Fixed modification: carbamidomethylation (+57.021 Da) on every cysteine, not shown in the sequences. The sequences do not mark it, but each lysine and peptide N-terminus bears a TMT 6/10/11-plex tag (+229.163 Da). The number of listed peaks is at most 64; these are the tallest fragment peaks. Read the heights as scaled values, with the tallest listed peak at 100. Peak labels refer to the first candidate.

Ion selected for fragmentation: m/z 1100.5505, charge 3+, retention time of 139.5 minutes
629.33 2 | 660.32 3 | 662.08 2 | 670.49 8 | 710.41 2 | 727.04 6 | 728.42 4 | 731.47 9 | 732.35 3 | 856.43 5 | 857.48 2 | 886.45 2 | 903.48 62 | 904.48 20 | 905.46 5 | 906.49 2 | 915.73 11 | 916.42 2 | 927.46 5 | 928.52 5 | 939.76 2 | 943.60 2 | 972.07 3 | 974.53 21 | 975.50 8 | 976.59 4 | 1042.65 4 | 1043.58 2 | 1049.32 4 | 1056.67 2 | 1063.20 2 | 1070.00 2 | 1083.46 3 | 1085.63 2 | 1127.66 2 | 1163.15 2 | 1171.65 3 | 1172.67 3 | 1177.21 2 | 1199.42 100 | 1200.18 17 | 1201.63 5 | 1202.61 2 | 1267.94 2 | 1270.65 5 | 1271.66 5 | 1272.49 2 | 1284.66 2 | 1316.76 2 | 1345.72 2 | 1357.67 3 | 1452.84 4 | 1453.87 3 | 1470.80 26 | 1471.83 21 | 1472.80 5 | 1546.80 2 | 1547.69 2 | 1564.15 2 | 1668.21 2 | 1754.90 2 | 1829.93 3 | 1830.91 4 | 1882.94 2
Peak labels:
660.32 b4
670.49 b11-H2O²⁺
731.47 b5
903.48 y9
904.48 y9 13C
915.73 y18²⁺
943.60 b7
972.07 y19²⁺
974.53 y10
975.50 y10 13C
1042.65 b8
1043.58 b8 13C
1085.63 y11-NH3
1171.65 b9
1172.67 b9 13C
1199.42 b21²⁺
1201.63 y12
1202.61 y12 13C
1270.65 b10
1271.66 b10 13C
1357.67 b11
1452.84 b12-H2O
1453.87 b12-H2O 13C
1470.80 b12
1471.83 b12 13C
1546.80 y15
1547.69 y15 13C
1829.93 y18
1830.91 y18 13C
1882.94 b16
Rank 1: AEVMAPDVEVSLPSVETDVQAPGSMLDGAR (0.99)
Chemical formula: C137[13C]4H232N35[15N]O50S2; Monoisotopic mass: 3298.6264 Da; Mass error: +1.0 ppm; Bonds covered: 13 of 29; Source protein: Protein AHNAK2 (AHNAK2, Q8IVF2); Species: Homo sapiens; Observed mass: 3298.630 Da; Order not fixed by the main ion series: A1-M4, P6-D7, P13-V15, T17-D18, V19-Q20, P22-R30

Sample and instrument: The sample derives from Homo sapiens. The proteins had been digested by trypsin. The peptide ions were fragmented by CID; the mass spectrometer was Orbitrap Fusion. Low-resolution MS/MS; allow 0.5 m/z on fragment masses.